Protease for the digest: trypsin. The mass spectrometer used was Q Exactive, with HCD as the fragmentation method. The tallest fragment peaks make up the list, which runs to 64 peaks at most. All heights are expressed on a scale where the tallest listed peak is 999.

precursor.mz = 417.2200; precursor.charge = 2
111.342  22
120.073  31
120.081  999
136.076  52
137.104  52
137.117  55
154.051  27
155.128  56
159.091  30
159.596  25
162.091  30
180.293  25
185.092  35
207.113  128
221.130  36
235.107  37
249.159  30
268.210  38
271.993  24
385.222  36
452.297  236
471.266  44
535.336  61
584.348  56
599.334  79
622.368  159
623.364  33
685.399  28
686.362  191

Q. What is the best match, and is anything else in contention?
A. {"FSM[+15.9949]PSLK[+8.0142]": "very strong, 99%"}

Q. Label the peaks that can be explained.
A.
120.081  F immonium
452.297  y4
686.362  y6
622.368  y6-CH4SO
207.113  a2
599.334  y5
535.336  y5-CH4SO
155.128  y1
137.117  y1-H2O
268.210  y2
235.107  b2
385.222  precursor-CH4SO 2+
185.092  int PS

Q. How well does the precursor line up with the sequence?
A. The calculated m/z equals 417.2195; accordingly, the error equals +1.2 ppm.